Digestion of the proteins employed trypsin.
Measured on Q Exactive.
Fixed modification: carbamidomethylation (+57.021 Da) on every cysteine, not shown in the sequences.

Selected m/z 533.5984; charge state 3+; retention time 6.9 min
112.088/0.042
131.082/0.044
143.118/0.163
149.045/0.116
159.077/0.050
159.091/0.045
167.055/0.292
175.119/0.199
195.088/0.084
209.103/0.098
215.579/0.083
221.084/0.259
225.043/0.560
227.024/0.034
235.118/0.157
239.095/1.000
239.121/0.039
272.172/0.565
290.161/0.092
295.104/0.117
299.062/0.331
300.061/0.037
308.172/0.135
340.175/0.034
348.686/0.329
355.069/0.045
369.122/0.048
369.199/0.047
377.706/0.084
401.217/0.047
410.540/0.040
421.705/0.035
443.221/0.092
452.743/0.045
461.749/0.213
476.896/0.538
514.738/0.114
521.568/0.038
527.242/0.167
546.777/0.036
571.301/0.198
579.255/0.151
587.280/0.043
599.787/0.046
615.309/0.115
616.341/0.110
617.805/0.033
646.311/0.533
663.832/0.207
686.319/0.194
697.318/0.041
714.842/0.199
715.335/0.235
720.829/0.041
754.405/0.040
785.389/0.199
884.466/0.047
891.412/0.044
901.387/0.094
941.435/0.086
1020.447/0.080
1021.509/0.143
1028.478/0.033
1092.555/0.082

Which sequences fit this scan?
ASNPHAHVVDTTHGR
Confidence: 99%

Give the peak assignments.
175.119 y1; 369.199 y3; 571.301 y5; 686.319 y6; 785.389 y7; 884.466 y8; 1021.509 y9; 1092.555 y10; 546.777 y10^2; 615.309 y11^2; 663.832 y12^2; 159.077 b2; 715.335 b7; 1028.478 b10; 697.318 b7-H2O; 131.082 a2; 112.088 Imm-R-NH3
Probably co-isolated: AVHGHRPAADADEPR/3 at m/z 533.60, with 272.172 y2; 308.172 b3; 401.217 y3; 587.280 y5; 941.435 y9